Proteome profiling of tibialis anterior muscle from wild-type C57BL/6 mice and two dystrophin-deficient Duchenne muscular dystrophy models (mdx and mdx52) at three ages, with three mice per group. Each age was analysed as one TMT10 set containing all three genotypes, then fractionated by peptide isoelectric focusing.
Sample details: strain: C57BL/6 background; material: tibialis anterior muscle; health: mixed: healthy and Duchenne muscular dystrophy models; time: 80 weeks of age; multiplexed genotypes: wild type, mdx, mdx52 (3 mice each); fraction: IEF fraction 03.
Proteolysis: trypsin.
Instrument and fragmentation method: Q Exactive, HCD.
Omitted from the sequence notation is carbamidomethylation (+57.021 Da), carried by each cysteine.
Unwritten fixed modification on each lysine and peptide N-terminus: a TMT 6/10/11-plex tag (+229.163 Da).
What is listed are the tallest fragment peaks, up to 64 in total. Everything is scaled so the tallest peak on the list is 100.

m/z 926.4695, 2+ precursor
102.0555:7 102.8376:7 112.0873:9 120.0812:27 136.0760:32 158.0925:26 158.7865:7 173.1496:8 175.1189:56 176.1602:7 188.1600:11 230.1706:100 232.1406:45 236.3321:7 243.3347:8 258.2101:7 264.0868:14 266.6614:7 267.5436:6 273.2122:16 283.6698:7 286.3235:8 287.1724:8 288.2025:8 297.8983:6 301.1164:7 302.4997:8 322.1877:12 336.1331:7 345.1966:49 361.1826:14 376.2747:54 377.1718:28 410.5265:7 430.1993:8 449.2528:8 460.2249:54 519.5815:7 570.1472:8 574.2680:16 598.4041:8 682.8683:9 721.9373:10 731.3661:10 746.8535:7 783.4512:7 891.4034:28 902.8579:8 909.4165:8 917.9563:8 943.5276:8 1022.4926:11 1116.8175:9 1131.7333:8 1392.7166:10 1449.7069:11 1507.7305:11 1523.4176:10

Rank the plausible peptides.
1. DDNFSTIVAAVEEGR, 99%

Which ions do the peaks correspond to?
imm(E)	102.0555
imm(R-17)	112.0873
imm(F)	120.0812
y1-17	158.0925
y1	175.1189
whole tag	230.1706
y2	232.1406
b1	345.1966
y3	361.1826
b2	460.2249
b3	574.2680
y7	731.3661
b6-18	891.4034
b6	909.4165
precursor-17^2	917.9563
y9	943.5276
b7	1022.4926
y13	1392.7166
y14	1507.7305

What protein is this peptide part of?
Sarcoplasmic/endoplasmic reticulum calcium ATPase 1 (Atp2a1, Q8R429), residues 737 to 751; number of other genes with the same peptide: 1.

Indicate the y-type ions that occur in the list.
y1, y2, y3, y7, y9, y13 and y14.

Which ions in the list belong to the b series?
b1, b2, b3, b6 and b7.

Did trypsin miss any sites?
No, none.